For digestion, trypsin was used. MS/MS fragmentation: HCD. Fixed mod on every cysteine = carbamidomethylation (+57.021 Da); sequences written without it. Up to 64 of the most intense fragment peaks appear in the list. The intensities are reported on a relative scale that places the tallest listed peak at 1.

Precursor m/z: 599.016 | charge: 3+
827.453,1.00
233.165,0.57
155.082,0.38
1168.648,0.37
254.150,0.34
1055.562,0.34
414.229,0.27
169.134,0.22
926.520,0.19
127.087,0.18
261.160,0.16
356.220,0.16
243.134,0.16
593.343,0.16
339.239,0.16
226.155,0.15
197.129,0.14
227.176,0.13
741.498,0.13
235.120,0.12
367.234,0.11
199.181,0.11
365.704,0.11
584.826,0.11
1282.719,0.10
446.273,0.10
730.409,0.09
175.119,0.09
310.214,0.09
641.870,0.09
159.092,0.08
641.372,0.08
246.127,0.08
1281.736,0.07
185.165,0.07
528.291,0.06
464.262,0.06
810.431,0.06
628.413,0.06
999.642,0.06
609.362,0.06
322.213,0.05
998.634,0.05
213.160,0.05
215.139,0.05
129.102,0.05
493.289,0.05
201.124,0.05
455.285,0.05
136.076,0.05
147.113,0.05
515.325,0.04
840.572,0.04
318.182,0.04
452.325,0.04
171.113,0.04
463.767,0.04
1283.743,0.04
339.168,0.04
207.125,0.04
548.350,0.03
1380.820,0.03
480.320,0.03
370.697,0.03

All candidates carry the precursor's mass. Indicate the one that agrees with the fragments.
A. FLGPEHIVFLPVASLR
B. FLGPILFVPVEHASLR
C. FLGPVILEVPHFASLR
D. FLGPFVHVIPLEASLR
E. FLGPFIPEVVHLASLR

Choose C, FLGPVILEVPHFASLR. The number of matched b and y ions is 5 for A, 5 for B, 17 for C, 5 for D and 5 for E.

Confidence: 99%
Assignments: int GP-CO at 127.087, int GP at 155.082, int PV-CO at 169.134, int LG at 171.113, y1 at 175.119, int VI-CO at 185.165, int PV at 197.129, int IL-CO at 199.181, int SL at 201.124, int PH-CO at 207.125, int VI at 213.160, int LE-CO at 215.139, int IL at 227.176, a2 at 233.165, int PH at 235.120, int LE at 243.134, int GPV at 254.150, b2 at 261.160, int PVI at 310.214, b3 at 318.182, int ILE at 356.220, y6^2+ at 365.704, int LGPV at 367.234, y7^2+ at 414.229, y4 at 446.273, int VILE at 455.285, y8^2+ at 463.767, y13^3+ at 493.289, y9^2+ at 528.291, y10^2+ at 584.826, y5 at 593.343, y11^2+ at 641.372, y11^2+ M+1 at 641.870, y6 at 730.409, y7-NH3 at 810.431, y7 at 827.453, y8 at 926.520, y9 at 1055.562, y10 at 1168.648, y11 at 1281.736